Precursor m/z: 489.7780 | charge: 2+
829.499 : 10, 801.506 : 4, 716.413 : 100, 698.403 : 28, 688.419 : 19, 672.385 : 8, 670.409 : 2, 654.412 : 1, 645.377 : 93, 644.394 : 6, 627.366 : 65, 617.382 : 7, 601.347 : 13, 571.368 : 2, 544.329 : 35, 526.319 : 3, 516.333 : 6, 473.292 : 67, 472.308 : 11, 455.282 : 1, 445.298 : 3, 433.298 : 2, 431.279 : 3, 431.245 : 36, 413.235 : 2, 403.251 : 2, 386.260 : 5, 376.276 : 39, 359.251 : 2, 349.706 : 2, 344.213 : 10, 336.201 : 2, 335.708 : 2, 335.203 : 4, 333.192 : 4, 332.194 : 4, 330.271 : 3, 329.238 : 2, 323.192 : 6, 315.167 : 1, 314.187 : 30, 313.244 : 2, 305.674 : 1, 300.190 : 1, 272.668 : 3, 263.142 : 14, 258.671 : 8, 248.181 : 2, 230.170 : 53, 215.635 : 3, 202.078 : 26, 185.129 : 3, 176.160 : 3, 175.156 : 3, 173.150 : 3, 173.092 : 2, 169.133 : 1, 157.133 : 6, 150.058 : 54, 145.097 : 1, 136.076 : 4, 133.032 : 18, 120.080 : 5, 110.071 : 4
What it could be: {"[+229.1629]-NSLTALM": "99%"}
PTMs: a TMT 6/10/11-plex tag on the N-terminus
Molecular formula: C39[13C]4H76N9[15N]O13S
Explained intensity: 64%
Bond coverage: 6 of 6
Termini: one end was not made by the enzyme
Order not shown by the fragments: none
Ion assignments: 150.058: y1; 263.142: y2; 344.213: b1; 431.245: b2; 544.329: b3; 645.377: b4; 716.413: b5; 829.499: b6; 413.235: b2-H2O; 526.319: b3-H2O; 627.366: b4-H2O; 698.403: b5-H2O; 403.251: a2; 516.333: a3; 617.382: a4; 688.419: a5; 801.506: a6; 145.097: internal-TA-CO; 157.133: internal-AL-CO; 173.092: internal-TA; 185.129: internal-AL; 230.170: tag ion

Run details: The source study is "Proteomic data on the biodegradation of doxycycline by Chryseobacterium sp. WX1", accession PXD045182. Material from Chryseobacterium sp. P567 was analysed. Cells lysed in 8 M urea/1% SDS with sonication, BCA quantified, reduced, alkylated, digested; peptides TMT-labelled, pooled, fractionated by high-pH C18 UPLC; fractions analysed on Orbitrap Exploris 480. Sample details: strain: WX1; material: cells; time: 24 h; medium: doxycycline degradation medium. Proteolysis was carried out with trypsin. The instrument was Orbitrap Exploris 480, and the fragmentation method was HCD.